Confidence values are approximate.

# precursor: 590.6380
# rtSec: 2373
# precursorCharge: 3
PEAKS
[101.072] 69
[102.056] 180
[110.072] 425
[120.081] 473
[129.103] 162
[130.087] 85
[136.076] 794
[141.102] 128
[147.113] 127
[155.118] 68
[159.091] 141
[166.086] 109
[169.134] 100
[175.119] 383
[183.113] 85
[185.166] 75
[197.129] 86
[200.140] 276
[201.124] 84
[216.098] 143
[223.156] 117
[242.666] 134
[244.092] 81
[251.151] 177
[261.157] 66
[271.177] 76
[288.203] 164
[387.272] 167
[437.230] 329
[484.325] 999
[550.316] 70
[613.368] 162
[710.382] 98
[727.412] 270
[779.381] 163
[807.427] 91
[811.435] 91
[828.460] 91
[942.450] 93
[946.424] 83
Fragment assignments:
175.119,y1+ +R
288.203,y2+ +L
387.272,y3+ +V
484.325,y4+ +P
242.666,y4++
613.368,y5+ +E
727.412,y6+ +N
828.460,y7+ +T
437.230,b3+ +LWH
550.316,b4+ +L
779.381,b7+ +GN(+0.98)G
942.450,b8+ +Y
271.177,y2-NH3+
710.382,y6-NH3+
811.435,y7-NH3+
169.134,internal-PV-CO
197.129,internal-PV
216.098,internal-TN
223.156,internal-HL-CO
244.092,internal-NE
251.151,internal-HL
102.056,imm. E
110.072,imm. H
136.076,imm. Y
159.091,imm. W
Possible peptides:
- LWHLGN(+0.98)GYTNEPVLR (0.95)
Mods: deamidation on N6; Elemental formula: C81H120N22O23; Calculated mass: 1768.8897 Da; Intensity explained: 74%; Cleavages seen: 10 of 14; Stretches of unproven order: L1-H3, G5-G7

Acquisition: Cleavage enzyme: trypsin. Which instrument? Q Exactive.